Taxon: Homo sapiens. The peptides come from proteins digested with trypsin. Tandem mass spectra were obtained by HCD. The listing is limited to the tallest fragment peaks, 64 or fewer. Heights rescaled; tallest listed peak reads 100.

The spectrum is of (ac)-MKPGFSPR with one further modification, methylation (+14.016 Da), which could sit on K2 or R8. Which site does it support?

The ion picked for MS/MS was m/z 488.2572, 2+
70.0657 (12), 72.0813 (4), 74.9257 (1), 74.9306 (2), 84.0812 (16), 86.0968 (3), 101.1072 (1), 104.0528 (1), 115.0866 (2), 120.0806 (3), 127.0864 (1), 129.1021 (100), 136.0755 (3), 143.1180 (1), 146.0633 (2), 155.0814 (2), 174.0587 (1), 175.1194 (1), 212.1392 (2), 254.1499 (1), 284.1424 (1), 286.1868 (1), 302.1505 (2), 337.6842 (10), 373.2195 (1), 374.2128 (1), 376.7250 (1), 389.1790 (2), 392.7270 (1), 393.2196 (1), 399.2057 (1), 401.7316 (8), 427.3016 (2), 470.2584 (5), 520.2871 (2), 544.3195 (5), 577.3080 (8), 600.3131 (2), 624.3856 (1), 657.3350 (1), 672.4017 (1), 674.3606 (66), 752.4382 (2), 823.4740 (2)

R8 is the site: (ac)-MKPGFSPR(me). A fit to y6^2 at 337.6842, y5 at 577.3080 and y6 at 674.3606 is obtained with R8 and not with K2.

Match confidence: 0.99
Ions assigned: {"70.0657": "Imm-P", "84.0812": "Imm-K-NH3", "101.1072": "Imm-K", "104.0528": "Imm-M", "120.0806": "Imm-F", "127.0864": "int PG-CO", "146.0633": "a1", "155.0814": "int PG", "174.0587": "b1", "284.1424": "b2-H2O", "286.1868": "y2", "302.1505": "b2", "337.6842": "y6^2", "373.2195": "y3", "389.1790": "int PGFS", "392.7270": "y7-H2O^2", "393.2196": "y7-NH3^2", "399.2057": "b3", "401.7316": "y7^2", "520.2871": "y4", "577.3080": "y5", "657.3350": "y6-NH3", "674.3606": "y6"}